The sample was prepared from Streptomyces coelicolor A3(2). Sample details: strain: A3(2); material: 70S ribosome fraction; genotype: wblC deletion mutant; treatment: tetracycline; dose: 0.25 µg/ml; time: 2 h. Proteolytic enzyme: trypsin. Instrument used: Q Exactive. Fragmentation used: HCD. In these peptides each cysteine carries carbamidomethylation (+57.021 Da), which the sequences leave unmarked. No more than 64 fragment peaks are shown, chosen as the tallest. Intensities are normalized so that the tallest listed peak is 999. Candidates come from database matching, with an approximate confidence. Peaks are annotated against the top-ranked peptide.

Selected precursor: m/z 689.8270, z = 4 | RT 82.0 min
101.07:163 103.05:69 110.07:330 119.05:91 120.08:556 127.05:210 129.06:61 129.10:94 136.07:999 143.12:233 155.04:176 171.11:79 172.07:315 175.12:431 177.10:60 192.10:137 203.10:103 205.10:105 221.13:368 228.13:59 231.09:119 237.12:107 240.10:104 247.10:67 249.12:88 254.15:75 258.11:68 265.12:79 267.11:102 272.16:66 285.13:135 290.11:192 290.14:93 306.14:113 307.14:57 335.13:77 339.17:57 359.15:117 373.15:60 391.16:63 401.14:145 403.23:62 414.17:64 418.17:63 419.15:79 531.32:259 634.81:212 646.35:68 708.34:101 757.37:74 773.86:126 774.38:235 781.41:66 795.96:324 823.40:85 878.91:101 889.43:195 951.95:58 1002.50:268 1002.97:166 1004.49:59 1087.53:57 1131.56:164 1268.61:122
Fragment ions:
175.12 y(1) +R
290.14 y(2) +D
403.23 y(3) +I
531.32 y(4) +K
646.35 y(5) +D
889.43 y(7) +DQ
1131.56 y(9) +EI
1268.61 y(10) +H
634.81 y(10) 2+
708.34 y(11) 2+ +F
773.86 y(12) 2+ +M
823.40 y(13) 2+ +V
951.95 y(15) 2+ +EQ
1087.53 y(18) 2+ +GLT
774.38 y(19) 3+ +F
172.07 b(2) +GN
335.13 b(3) +Y
757.37 y(6)-NH3
878.91 y(14)-NH3 2+
155.04 b(2)-NH3
418.17 b(4)-H2O
419.15 b(4)-NH3
307.14 a(3)
143.12 int GL-CO
171.11 int GL
177.10 int FG-CO
203.10 int TE-CO
205.10 int FG
221.13 int TF-CO
228.13 int QV
231.09 int TE
237.12 int YT-CO
240.10 int EQ-H2O
247.10 int YT-H2O
249.12 int TF
254.15 int GLT-H2O
258.11 int EQ
265.12 int YT
267.11 int HE
272.16 int GLT
285.13 int FH
306.14 int TFG
414.17 int FHE
101.07 imm. Q
110.07 imm. H
120.08 imm. F
136.07 imm. Y
First choice: GNYTFGLTEQVMFHEIDQDKIDR, probability 0.99
Molecular formula: C121H182N32O40S
Backbone bonds with an ion: 16 of 22
Protein match: Large ribosomal subunit protein uL5 (rplE, Q9L0C8)
Position in protein: 131-153
Species: Streptomyces coelicolor
Precursor neutral mass: 2755.279 Da
Residues the ladder does not order: G1-N2, G6-T8, E9-Q10, E15-I16, D17-Q18